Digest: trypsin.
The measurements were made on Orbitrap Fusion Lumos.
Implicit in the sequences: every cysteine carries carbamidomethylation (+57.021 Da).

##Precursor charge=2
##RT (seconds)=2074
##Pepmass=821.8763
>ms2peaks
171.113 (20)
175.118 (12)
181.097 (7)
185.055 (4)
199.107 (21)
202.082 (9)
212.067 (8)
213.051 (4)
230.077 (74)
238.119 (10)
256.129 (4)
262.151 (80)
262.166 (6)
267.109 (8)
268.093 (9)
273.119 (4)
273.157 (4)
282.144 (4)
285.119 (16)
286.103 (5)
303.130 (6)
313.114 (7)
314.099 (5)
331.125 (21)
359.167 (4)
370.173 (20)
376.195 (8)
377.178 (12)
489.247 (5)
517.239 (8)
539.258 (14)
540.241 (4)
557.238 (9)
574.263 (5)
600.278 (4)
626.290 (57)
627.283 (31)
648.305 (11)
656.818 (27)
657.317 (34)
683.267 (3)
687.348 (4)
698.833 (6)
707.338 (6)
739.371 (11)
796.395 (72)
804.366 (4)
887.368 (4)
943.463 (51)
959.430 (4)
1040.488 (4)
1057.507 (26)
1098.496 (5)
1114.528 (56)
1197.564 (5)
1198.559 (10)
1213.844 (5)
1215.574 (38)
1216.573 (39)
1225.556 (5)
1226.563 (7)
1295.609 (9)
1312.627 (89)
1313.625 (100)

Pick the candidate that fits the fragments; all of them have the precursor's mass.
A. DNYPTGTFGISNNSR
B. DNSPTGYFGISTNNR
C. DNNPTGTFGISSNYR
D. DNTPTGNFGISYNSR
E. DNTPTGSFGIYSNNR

DNTPTGNFGISYNSR (D).

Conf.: 0.99
Ions assigned: y12 isotope at 1313.63 | y12 at 1312.63 | y2 at 262.15 | b2 at 230.08 | y7 at 796.40 | y5 at 626.29 | y10 at 1114.53 | y8 at 943.46 | y11 isotope at 1216.57 | y11 at 1215.57 | y12^2+ isotope at 657.32 | y12^2+ at 656.82 | y9 at 1057.51 | int. TP at 199.11 | b3 at 331.13 | int. GI at 171.11 | int. PTGN at 370.17 | y4 at 539.26 | y1 at 175.12 | y6 at 739.37 | y12-NH3^2+ at 648.31 | int. PTG-H2O at 238.12 | y11-NH3 at 1198.56 | y12-NH3 at 1295.61 | a2 at 202.08 | y3 at 376.20 | b2-H2O at 212.07 | int. PTGNF at 517.24 | int. TP-H2O at 181.10 | b3-H2O at 313.11 | y13-NH3^2+ at 698.83 | a3 at 303.13 | y13^2+ at 707.34 | y11-H2O at 1197.56 | b3-NH3 at 314.10 | int. PTGNFG at 574.26 | y9-NH3 at 1040.49 | y3-NH3 at 359.17 | int. TGN at 273.12 | b2-NH3 at 213.05 | int. PTG at 256.13 | b7-NH3 at 683.27